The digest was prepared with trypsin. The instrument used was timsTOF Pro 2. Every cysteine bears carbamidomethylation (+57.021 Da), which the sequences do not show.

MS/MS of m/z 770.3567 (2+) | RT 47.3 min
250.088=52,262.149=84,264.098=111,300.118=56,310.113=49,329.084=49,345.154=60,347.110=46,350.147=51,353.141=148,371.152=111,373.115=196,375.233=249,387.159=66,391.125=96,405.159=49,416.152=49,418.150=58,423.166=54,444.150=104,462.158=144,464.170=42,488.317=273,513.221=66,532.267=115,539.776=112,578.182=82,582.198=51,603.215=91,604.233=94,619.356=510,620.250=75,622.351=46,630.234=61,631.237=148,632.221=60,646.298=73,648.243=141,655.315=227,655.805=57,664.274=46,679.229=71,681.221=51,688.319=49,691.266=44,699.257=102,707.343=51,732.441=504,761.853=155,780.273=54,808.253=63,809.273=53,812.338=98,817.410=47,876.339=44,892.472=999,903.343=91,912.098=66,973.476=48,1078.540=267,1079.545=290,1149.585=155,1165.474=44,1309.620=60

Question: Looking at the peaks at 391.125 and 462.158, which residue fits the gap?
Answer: Gap of 71.033 observed, consistent with residue mass 71.037 for alanine (A).

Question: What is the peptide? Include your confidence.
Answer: ETCAWCLMLISR
Match probability: 99%
Could also be: n/a

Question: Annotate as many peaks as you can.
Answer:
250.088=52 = ?,262.149=84 = y2,264.098=111 = ?,300.118=56 = ?,310.113=49 = ?,329.084=49 = ?,345.154=60 = ?,347.110=46 = ?,350.147=51 = ?,353.141=148 = ?,371.152=111 = ?,373.115=196 = b3-H2O,375.233=249 = y3,387.159=66 = ?,391.125=96 = b3,405.159=49 = CLM internal,416.152=49 = ?,418.150=58 = CAW internal,423.166=54 = ?,444.150=104 = b4-H2O,462.158=144 = b4,464.170=42 = ?,488.317=273 = y4,513.221=66 = ?,532.267=115 = ?,539.776=112 = y8^2+,578.182=82 = CAWC internal,582.198=51 = ?,603.215=91 = ?,604.233=94 = ?,619.356=510 = y5,620.250=75 = a5,622.351=46 = ?,630.234=61 = b5-H2O,631.237=148 = ?,632.221=60 = ?,646.298=73 = y10-H2O^2+,648.243=141 = b5,655.315=227 = y10^2+,655.805=57 = ?,664.274=46 = ?,679.229=71 = ?,681.221=51 = ?,688.319=49 = ?,691.266=44 = ?,699.257=102 = ?,707.343=51 = ?,732.441=504 = y6,761.853=155 = parent-NH3^2+,780.273=54 = ?,808.253=63 = ?,809.273=53 = ?,812.338=98 = ?,817.410=47 = ?,876.339=44 = ?,892.472=999 = y7,903.343=91 = b7-H2O,912.098=66 = ?,973.476=48 = ?,1078.540=267 = y8,1079.545=290 = y8 isotope,1149.585=155 = y9,1165.474=44 = b9,1309.620=60 = y10

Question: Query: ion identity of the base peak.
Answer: m/z 892.472 is identified as y7, representing the last 7 residues (CLMLISR), charge 1+.

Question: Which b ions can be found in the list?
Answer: b3, b4, b5 and b9.